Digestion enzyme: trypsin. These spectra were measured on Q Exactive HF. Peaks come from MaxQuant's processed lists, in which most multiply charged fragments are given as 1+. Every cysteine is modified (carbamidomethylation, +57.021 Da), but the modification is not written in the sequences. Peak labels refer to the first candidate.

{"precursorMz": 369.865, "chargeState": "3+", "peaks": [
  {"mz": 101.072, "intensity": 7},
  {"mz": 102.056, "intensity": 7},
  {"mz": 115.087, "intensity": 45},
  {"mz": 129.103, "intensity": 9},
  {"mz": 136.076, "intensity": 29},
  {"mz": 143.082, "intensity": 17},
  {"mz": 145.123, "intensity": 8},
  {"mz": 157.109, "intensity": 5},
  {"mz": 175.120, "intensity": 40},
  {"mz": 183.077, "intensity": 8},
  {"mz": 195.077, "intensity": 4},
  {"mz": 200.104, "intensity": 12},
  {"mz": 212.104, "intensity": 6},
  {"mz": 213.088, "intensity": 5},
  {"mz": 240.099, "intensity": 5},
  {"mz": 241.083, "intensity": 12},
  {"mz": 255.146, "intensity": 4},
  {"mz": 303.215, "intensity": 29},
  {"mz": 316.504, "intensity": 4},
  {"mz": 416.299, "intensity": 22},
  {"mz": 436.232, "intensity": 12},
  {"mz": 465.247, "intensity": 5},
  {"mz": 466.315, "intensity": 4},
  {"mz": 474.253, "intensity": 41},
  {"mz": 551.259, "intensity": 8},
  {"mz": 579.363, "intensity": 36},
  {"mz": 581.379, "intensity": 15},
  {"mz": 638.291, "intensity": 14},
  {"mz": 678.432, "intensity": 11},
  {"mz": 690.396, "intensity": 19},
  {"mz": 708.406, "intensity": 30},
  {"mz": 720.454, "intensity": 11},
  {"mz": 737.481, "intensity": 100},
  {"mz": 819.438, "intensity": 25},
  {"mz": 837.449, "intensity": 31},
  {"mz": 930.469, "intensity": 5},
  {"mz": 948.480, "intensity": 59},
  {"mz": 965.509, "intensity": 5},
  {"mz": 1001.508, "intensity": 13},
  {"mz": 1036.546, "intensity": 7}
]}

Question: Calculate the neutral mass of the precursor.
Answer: From (m/z − 1.00728) × 3 we get 1106.573 Da.

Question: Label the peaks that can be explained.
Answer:
y7-NH3	948.48
a2	115.09
y7-H2O 2+	474.25
y1	175.12
y4	579.36
y6	837.45
y5	708.41
Imm-Y	136.08
y2	303.22
y6-H2O	819.44
y3	416.30
y5-H2O	690.40
b2	143.08
int(AQ)	200.10
y8	1036.55
Imm-Q	101.07
Imm-E	102.06
y1-H2O	157.11
y7	965.51

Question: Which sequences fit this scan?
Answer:
* AAQEEYIKR (confidence 99%)

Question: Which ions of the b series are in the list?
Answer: b2.